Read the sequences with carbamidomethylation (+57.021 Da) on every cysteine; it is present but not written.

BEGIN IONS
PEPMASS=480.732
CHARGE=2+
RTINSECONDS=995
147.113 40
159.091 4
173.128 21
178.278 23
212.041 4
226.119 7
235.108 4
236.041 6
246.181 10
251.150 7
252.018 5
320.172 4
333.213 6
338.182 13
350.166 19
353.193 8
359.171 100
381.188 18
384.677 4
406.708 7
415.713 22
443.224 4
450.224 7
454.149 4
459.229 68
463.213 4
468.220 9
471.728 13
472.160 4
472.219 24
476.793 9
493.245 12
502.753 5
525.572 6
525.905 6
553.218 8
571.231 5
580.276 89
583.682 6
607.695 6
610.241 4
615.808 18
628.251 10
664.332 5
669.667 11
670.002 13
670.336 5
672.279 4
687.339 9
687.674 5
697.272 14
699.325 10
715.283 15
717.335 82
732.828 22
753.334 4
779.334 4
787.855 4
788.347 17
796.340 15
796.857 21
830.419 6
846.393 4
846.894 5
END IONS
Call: [+43.0058]-SLHSCSVK 90%
Modified residues: carbamylation on the N-terminus | Explained intensity: 61% | Backbone bonds with an ion: 7 of 7 | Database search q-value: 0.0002 | Neutral mass: 959.449 Da
Assignments:
| m/z | ion |
|---|---|
| 147.113 | y1 |
| 226.119 | b2-H2O |
| 246.181 | y2 |
| 251.150 | int. LH |
| 320.172 | int. LHS-H2O |
| 333.213 | y3 |
| 338.182 | int. LHS |
| 350.166 | y6-H2O++ |
| 353.193 | a3 |
| 359.171 | y6++ |
| 381.188 | b3 |
| 406.708 | y7-H2O++ |
| 415.713 | y7++ |
| 468.220 | b4 |
| 471.728 | p-H2O++ |
| 472.160 | int. HSCS |
| 472.219 | p-NH3++ |
| 493.245 | y4 |
| 580.276 | y5 |
| 610.241 | b5-H2O |
| 628.251 | b5 |
| 697.272 | b6-H2O |
| 699.325 | y6-H2O |
| 715.283 | b6 |
| 717.335 | y6 |
| 796.340 | b7-H2O |
| 830.419 | y7 |

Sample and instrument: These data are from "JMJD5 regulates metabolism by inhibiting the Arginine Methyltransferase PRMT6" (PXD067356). The study's record names Homo sapiens and Mus musculus. The proteins were cleaved with trypsin. Fragmentation: HCD; instrument: Orbitrap Fusion Lumos.